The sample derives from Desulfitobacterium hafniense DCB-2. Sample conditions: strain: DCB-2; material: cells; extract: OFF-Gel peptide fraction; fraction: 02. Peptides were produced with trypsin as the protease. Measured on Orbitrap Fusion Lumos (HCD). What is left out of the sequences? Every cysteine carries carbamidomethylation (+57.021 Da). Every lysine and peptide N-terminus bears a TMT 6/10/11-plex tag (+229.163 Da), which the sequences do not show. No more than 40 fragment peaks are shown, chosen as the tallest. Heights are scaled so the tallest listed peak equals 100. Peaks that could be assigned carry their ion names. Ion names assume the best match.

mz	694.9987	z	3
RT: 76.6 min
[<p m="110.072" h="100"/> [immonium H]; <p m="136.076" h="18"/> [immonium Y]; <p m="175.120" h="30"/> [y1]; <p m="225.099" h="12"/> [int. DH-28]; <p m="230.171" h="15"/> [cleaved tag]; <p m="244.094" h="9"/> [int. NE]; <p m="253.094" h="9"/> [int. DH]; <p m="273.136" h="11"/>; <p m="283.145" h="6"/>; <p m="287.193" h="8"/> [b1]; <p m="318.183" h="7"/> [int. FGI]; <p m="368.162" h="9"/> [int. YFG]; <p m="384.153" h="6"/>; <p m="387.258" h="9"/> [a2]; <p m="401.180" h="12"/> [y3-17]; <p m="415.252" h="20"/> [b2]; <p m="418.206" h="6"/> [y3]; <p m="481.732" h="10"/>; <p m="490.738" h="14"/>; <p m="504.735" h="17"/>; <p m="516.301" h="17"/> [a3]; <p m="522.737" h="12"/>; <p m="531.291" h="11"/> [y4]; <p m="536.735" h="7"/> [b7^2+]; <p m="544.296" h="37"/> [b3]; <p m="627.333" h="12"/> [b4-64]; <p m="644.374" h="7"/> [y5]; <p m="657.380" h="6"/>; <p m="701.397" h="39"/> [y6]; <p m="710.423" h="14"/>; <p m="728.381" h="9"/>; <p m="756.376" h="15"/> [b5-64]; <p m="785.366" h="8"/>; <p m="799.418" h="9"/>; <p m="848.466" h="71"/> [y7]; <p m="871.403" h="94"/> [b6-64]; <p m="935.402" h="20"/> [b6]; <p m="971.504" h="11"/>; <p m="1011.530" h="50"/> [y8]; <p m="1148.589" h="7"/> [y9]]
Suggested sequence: GQEM[+15.9949]EDHYFGIINER (confidence 99%)
Molecular formula: C87[13C]4H136N23[15N]O30S; Calculated monoisotopic mass: 2081.9679 Da; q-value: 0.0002; Neutral mass: 2081.974 Da